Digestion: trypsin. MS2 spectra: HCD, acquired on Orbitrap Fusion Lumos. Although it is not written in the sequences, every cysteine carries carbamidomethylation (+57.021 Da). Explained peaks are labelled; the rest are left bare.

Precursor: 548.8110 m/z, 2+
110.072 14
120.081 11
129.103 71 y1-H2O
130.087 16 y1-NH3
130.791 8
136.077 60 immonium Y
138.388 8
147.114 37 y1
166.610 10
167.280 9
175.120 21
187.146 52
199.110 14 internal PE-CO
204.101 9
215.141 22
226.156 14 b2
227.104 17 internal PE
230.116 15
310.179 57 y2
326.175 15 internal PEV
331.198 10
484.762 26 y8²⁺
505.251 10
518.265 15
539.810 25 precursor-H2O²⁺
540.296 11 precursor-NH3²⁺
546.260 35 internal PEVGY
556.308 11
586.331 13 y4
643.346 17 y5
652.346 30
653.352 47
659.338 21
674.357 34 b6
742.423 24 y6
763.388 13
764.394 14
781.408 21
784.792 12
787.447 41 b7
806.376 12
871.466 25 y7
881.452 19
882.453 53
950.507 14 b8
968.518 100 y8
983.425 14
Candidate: KPEVGYIYK
Confidence in the match: 0.99
Chemical formula: C53H81N11O14; Monoisotopic mass: 1095.5964 Da; Precursor error: +10.0 ppm; Bonds covered: 8 of 8; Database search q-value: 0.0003; Observed mass: 1095.607 Da; Residues whose order the peaks leave open: none